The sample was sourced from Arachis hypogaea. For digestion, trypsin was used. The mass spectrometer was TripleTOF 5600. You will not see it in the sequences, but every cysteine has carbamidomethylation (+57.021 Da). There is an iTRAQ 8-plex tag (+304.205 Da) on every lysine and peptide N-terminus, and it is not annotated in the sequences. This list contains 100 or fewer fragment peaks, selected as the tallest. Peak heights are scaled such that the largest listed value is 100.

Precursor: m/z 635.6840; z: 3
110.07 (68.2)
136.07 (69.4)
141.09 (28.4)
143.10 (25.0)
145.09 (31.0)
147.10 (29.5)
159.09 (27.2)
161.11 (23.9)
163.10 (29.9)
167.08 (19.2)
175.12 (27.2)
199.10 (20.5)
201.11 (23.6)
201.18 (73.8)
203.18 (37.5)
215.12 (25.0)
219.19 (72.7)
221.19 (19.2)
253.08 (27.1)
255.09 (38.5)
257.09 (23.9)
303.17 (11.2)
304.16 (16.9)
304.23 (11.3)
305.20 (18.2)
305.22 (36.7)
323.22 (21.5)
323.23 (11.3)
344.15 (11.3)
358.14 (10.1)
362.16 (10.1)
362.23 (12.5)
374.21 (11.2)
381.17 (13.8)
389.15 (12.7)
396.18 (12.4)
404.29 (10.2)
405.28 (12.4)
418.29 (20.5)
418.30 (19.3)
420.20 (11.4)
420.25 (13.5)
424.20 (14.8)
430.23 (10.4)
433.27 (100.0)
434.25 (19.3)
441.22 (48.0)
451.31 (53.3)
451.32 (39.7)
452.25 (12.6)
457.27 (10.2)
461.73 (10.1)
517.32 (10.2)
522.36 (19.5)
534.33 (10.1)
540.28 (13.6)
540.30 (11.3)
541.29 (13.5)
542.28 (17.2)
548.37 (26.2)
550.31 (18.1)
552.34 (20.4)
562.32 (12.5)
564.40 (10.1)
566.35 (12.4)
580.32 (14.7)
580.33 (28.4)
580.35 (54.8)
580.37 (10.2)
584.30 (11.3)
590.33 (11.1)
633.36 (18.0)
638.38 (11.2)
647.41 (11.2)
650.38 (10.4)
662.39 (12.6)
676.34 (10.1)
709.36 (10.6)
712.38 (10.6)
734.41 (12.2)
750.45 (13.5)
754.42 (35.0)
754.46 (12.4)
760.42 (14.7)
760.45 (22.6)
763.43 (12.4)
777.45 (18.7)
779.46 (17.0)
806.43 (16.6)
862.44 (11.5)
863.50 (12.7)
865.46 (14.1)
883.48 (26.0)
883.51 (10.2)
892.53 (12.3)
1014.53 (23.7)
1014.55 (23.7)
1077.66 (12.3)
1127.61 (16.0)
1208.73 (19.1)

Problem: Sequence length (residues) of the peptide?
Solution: A total of 13 residues.

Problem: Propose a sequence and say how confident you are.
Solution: {"QFPTLMETLVHER": "99%"}

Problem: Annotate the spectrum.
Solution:
mz,ion
175.12,y1
304.16,y2
405.28,a1
424.20,y3-NH3
433.27,b1
441.22,y3
540.30,y4
552.34,a2
562.32,b2-H2O
580.33,b2
754.42,y6
760.42,b4-H2O
865.46,y7-H2O
883.48,y7

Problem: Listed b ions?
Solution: b1 and b2.

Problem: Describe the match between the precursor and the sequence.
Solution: m/z calculated: 635.6784. Resulting error: +8.9 ppm.

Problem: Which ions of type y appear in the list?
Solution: y1, y2, y3, y4, y6 and y7.

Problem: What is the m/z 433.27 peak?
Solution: The peak at m/z 433.27 is the ion b1, which here means the first residue (Q), charge 1+.